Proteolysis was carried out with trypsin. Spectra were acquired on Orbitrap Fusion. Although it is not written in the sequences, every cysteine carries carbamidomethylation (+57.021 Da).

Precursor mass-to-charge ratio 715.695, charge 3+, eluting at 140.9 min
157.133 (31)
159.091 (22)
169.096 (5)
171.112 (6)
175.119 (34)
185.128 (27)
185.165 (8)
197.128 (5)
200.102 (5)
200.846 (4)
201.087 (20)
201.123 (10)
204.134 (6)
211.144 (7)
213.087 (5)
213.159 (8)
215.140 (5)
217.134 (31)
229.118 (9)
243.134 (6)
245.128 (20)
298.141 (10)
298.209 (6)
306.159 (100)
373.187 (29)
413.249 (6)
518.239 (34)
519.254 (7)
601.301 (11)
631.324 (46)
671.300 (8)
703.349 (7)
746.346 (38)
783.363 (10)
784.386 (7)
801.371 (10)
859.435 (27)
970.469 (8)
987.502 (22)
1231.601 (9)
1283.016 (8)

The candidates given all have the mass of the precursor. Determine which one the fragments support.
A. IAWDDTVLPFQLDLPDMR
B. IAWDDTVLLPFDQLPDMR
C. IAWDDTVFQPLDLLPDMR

A
Matched fragment ions of the b and y series: 10 for A, 7 for B and 7 for C.

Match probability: 99%
Matched peaks: 157.133 -> a2+, 159.091 -> immonium W, 175.119 -> y1+, 185.128 -> b2+, 185.165 -> internal VL-CO, 201.123 -> internal TV, 211.144 -> internal LP, 213.087 -> internal PD, 213.159 -> internal VL, 217.134 -> internal PF-CO, 229.118 -> internal LD, 245.128 -> internal PF, 306.159 -> y2+, 373.187 -> internal PFQ, 518.239 -> y4+, 601.301 -> internal PFQLD, 631.324 -> y5+, 746.346 -> y6+, 783.363 -> b7-H2O+, 801.371 -> b7+, 859.435 -> y7+, 970.469 -> y8-NH3+, 987.502 -> y8+, 1231.601 -> y10+